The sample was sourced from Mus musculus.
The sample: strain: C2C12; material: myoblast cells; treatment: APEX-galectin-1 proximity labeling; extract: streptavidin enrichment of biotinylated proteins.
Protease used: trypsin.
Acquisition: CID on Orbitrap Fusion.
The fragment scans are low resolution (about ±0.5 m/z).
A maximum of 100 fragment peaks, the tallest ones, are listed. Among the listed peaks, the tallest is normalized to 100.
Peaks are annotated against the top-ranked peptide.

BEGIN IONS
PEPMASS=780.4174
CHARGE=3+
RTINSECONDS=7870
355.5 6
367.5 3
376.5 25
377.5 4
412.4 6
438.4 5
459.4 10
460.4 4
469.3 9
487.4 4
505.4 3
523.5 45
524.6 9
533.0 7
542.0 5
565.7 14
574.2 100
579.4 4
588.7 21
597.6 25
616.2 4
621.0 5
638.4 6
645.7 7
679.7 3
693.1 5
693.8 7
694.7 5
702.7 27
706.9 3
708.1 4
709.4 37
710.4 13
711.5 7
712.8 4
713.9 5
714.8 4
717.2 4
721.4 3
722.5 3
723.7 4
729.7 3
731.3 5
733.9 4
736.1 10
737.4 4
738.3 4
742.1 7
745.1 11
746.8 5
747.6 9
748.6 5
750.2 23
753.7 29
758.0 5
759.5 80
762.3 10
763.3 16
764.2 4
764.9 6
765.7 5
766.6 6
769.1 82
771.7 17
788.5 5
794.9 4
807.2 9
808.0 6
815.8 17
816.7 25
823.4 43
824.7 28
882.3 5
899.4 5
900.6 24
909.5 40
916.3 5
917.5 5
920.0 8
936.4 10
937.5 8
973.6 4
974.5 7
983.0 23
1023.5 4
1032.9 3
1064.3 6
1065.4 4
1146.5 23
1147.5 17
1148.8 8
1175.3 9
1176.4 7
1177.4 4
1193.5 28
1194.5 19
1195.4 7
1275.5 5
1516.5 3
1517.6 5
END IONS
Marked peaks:
376.5	y1 +K[TMT6plex]
523.5	y2 +M[Oxidation]
709.4	y3 +W
823.4	y4 +N
936.4	y5 +L
1146.5	y7 +PL
574.2	y7++
638.4	y8++ +E
788.5	b5
917.5	b6 +E
459.4	b6++
533.0	b7++ +F
1193.5	b8 +E
597.6	b8++
815.8	b12++
750.2	b11-H2O++
377.5	y1 isotope
524.6	y2 isotope
710.4	y3 isotope
1147.5	y7 isotope
1194.5	b8 isotope
Peptide call: EATEK[TMT6plex]EFEPLLNWM[Oxidation]K[TMT6plex]
Chance of being right: 99%
Other candidates: n/a
Modified residues: a TMT 6/10/11-plex tag on K5, oxidation on M14 and a TMT 6/10/11-plex tag on K15
Formula: C101[13C]8H169N21[15N]2O31S
Precursor error: +0.8 ppm
Matched intensity: 37%
Cleavages seen: 9 of 14
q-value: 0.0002
Taxon: Mus musculus
Observed mass: 2338.230 Da
Order not fixed by the main ion series: E1-K5, P9-L10